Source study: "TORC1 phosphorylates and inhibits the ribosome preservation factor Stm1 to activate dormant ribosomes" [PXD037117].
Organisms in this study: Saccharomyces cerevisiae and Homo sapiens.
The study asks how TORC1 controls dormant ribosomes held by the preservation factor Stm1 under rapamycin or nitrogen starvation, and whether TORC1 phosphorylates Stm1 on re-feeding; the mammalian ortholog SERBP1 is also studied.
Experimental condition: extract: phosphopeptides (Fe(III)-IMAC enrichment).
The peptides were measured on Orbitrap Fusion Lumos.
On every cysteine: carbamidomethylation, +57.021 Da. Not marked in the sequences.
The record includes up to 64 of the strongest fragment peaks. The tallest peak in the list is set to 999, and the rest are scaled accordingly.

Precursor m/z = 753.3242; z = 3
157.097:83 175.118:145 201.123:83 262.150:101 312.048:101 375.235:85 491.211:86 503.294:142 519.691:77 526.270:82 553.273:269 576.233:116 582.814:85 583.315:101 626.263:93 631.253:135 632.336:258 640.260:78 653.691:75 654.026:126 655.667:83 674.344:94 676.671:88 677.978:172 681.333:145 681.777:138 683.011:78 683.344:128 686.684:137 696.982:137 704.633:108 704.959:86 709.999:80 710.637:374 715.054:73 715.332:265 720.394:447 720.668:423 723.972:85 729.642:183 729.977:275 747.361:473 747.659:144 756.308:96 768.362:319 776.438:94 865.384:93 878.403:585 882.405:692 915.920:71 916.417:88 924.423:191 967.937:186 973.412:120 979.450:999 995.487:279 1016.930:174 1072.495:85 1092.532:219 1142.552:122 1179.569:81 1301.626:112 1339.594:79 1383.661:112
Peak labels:
- 175.118: y1
- 262.150: y2
- 375.235: y3
- 503.294: y4
- 632.336: y5
- 747.361: y6
- 878.403: y7
- 979.450: y8
- 1092.532: y9
- 1179.569: y10
- 1339.594: y11
- 973.412: y16(2+)
- 1016.930: y17(2+)
- 710.637: y18(3+)
- 729.642: y19(3+)
- 640.260: b12(2+)
- 756.308: b14(2+)
- 924.423: y16-H3PO4(2+)
- 967.937: y17-H3PO4(2+)
- 491.211: b10-H3PO4(2+)
- 631.253: b12-H2O(2+)
- 681.777: b13-H2O(2+)
- 720.668: prec-H3PO4(3+)
- 201.123: SL internal
- 729.977: y19(3+) iso1
Call: AGPSSS[+79.9663]KHSCSLTMDEQLSR, about even, 45% / AGPSSSKHS[+79.9663]CSLTMDEQLSR, less likely, 30% / AGPSS[+79.9663]SKHSCSLTMDEQLSR, less likely, 20%
Positional isomers that this scan does not fully resolve.